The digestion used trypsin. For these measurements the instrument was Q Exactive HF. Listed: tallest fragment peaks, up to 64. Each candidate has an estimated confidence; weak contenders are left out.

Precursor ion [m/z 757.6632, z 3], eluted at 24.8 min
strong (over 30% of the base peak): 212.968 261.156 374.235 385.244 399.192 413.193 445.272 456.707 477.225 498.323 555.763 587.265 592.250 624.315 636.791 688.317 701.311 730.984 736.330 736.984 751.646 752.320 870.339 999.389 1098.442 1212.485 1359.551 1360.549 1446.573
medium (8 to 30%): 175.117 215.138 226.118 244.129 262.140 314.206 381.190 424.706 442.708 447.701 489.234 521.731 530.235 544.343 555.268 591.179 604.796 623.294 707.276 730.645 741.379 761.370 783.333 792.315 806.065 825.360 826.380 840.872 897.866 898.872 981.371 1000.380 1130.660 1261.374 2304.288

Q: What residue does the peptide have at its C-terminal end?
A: K (lysine).

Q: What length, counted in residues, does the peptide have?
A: It contains 19 residues.

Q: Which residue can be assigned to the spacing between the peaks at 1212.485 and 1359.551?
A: The gap is 147.066, which matches phenylalanine (F), residue mass 147.068.

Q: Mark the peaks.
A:
mz,ion
262.140,y2
477.225,y4
592.250,y5
707.276,y6
870.339,y7
999.389,y8
1098.442,y9
1212.485,y10
1359.551,y11
1446.573,y12
792.315,y13²⁺
688.317,b6
825.360,b7
413.193,b7²⁺
456.707,b8²⁺
530.235,b9²⁺
587.265,b10²⁺
636.791,b11²⁺
701.311,b12²⁺
897.866,b15²⁺
244.129,y2-H2O
981.371,y8-H2O
783.333,y13-H2O²⁺
624.315,b6-CH4SO
761.370,b7-CH4SO
447.701,b8-H2O²⁺
521.731,b9-NH3²⁺
751.646,precursor-H2O³⁺
1360.549,y11 13C

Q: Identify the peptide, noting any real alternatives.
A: RM(+15.99)VNNGHSFNVEYDDSQDK
Conf.: 99%